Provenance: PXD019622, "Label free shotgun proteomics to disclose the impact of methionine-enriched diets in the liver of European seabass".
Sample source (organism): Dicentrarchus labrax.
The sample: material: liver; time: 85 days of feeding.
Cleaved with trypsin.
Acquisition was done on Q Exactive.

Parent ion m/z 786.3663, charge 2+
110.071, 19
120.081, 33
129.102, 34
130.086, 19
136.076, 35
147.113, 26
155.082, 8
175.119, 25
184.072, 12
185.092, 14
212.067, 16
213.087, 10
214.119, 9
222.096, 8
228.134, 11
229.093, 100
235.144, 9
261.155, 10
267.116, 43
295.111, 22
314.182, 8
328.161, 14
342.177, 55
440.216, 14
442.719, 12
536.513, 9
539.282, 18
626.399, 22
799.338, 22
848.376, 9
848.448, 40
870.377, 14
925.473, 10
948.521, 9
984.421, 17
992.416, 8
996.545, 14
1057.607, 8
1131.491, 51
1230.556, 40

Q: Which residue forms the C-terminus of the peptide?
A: That is arginine (R).

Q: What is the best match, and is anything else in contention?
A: NNIVFNATSEFC[Carbamidomethyl]R
Match confidence: 0.99

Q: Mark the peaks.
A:
120.081: F immonium
175.119: y1+
212.067: b2-NH3+
228.134: int(NI)
229.093: b2+
314.182: a3+
342.177: b3+
799.338: y6+
870.377: y7+
984.421: y8+
1131.491: y9+
1230.556: y10+

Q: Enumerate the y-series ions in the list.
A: y1, y6, y7, y8, y9 and y10.

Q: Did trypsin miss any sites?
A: No, none.

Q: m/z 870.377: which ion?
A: Assignment for m/z 870.377: y7+, i.e. the last 7 residues (ATSEFCR), charge 1+.

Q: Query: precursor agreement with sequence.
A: The m/z calculates to 786.3672, so the error is -1.1 ppm.